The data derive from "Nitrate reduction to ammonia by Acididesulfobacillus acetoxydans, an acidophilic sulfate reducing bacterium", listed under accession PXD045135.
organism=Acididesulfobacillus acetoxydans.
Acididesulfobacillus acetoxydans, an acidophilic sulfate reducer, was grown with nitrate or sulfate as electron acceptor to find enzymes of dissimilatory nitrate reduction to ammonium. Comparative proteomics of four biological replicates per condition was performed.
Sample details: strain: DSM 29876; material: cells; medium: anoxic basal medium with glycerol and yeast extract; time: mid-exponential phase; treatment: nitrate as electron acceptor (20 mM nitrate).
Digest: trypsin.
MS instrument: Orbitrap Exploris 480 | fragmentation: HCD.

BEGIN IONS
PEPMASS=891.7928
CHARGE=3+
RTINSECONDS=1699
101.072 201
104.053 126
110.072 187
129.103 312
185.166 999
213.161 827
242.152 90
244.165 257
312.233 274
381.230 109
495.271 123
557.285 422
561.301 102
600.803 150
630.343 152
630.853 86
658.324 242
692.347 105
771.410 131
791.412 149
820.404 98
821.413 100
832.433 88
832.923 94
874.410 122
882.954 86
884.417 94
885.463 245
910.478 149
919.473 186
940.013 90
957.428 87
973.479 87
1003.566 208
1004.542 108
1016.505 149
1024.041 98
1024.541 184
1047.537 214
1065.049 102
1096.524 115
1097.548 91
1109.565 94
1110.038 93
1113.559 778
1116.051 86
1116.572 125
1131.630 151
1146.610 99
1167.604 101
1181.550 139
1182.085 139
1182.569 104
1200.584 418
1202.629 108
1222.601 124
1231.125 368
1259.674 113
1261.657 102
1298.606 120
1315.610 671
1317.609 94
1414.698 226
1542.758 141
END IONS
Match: IVVMKDGFIQQVDSPMNLYNHPK
Assignment confidence: 0.99
Calculated monoisotopic mass: 2672.3455 Da
Error: +4.2 ppm
Intensity explained: 72%
Backbone bonds with an ion: 16 of 22
Measured neutral mass: 2672.357 Da
Identified fragments:
  244.165 y2
  381.230 y3
  495.271 y4
  658.324 y5
  771.410 y6
  885.463 y7
  1016.505 y8
  1113.559 y9
  557.285 y9++
  1200.584 y10
  600.803 y10++
  1315.610 y11
  1414.698 y12
  1542.758 y13
  1116.051 y19++
  1181.550 y20++
  1231.125 y21++
  213.161 b2
  312.233 b3
  1003.566 b9
  1131.630 b10
  1259.674 b11
  630.343 b11++
  129.103 y1-H2O
  1096.524 y9-NH3
  1182.569 y10-H2O
  1298.606 y11-NH3
  1222.601 y21-NH3++
  185.166 a2
  242.152 int IQ
  101.072 Imm-Q
  104.053 Imm-M
  110.072 Imm-H